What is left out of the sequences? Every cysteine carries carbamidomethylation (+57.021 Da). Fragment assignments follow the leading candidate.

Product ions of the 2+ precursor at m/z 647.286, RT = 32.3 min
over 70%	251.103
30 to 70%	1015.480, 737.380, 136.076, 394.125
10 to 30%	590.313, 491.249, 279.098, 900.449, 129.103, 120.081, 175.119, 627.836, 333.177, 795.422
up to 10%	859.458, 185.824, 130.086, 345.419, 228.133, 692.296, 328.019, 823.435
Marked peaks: 333.177 y3 +GEK, 491.249 y5 +SA, 590.313 y6 +V, 737.380 y7 +F, 900.449 y8 +Y, 1015.480 y9 +D, 279.098 b2 +DY, 394.125 b3 +D, 129.103 y1-H2O, 130.086 y1-NH3, 251.103 a2, 120.081 F immonium, 136.076 Y immonium
Potential peptides: {"DYDYFVSAGEK": "firm, 99%"}
Chemical formula: C59H80N12O21; Monoisotopic mass: 1292.5561 Da; Matched intensity: 81%; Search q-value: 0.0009; Measured neutral mass: 1292.557 Da

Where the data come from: Enzyme: trypsin. The spectra come from LTQ Orbitrap Elite, and fragmentation was by HCD.